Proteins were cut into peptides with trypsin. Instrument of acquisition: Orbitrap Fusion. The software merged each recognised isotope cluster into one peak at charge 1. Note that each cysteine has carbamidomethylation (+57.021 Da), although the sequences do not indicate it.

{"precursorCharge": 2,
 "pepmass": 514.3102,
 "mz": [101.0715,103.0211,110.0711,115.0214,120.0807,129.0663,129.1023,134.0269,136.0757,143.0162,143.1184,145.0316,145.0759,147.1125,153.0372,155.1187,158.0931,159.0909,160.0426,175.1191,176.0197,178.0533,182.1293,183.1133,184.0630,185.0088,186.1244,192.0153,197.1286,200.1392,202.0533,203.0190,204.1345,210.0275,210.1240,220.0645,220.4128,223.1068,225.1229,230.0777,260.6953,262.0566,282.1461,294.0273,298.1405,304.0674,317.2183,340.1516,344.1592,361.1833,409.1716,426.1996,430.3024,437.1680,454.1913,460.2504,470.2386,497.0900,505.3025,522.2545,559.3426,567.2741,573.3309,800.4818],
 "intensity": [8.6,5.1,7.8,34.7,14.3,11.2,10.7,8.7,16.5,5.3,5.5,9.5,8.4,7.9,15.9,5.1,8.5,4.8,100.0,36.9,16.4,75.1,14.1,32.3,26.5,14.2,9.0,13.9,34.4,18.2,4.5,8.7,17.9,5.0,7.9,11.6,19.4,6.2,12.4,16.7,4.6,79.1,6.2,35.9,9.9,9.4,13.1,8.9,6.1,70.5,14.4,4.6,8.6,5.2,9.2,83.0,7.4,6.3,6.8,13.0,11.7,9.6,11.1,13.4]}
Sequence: QVAGIELLGK
Estimated confidence: probable, 90%
PTMs: none
Elemental formula: C46H82N12O14
Precursor error: -1.5 ppm
Share of listed intensity explained: 12%
Bond coverage: 6 of 9
Precursor neutral mass: 1026.606 Da
Order not shown by the fragments: Q1-V2, A3-I5
Peak identities: 147.1125 -> y_1, 204.1345 -> y_2, 317.2183 -> y_3, 430.3024 -> y_4, 559.3426 -> y_5, 800.4818 -> y_8, 129.1023 -> y_1-18, 186.1244 -> y_2-18, 210.1240 -> b_2-18, 282.1461 -> b_3-17, 101.0715 -> a_1, 200.1392 -> a_2, 505.3025 -> p-18(2+)